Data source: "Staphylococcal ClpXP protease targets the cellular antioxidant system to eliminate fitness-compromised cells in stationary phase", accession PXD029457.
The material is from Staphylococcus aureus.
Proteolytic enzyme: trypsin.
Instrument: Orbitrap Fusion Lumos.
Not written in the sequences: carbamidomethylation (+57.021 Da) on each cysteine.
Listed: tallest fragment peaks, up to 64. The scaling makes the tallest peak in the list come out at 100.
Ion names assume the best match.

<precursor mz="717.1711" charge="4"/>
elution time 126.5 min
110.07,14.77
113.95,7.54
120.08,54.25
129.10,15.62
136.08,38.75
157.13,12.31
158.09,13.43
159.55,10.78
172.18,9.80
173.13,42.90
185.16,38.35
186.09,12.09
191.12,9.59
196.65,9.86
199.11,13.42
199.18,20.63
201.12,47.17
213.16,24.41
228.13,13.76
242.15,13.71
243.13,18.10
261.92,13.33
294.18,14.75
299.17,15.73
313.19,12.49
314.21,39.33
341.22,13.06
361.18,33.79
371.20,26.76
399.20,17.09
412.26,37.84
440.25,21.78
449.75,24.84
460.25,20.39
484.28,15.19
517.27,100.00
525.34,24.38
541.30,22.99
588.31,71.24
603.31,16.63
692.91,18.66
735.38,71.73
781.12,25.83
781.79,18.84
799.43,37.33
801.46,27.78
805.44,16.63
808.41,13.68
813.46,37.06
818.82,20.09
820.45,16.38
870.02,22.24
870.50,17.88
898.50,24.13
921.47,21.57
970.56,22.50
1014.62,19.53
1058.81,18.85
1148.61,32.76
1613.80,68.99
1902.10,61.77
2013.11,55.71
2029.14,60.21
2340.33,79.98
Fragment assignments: [(110.07, "Imm-H"), (120.08, "Imm-F"), (129.10, "y1-H2O"), (136.08, "Imm-Y"), (185.16, "a2"), (213.16, "b2"), (299.17, "int VQA"), (313.19, "int QAL"), (341.22, "b3"), (371.20, "int IEQ"), (412.26, "b4"), (440.25, "int PTIQ"), (484.28, "int IIEQ"), (525.34, "b5"), (541.30, "y5"), (603.31, "int PTIQY"), (781.12, "y21+++"), (801.46, "y7"), (813.46, "y15++"), (818.82, "y22+++"), (870.02, "y16++"), (1902.10, "y17"), (2013.11, "y18-NH3")]
Peptide call: IVQALPTIQYIIEQGGKIVLFSHLGK
Probability correct: 90%
Not ruled out: none
Modified residues: none | Molecular formula: C135H221N33O35 | Calculated mass: 2864.6528 Da | Error: +0.9 ppm | Intensity explained: 36% | Backbone bonds with an ion: 9 of 25 | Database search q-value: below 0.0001 | Residues the ladder does not order: I1-V2, P6-Q9, I12-V19, L20-F21, S22-K26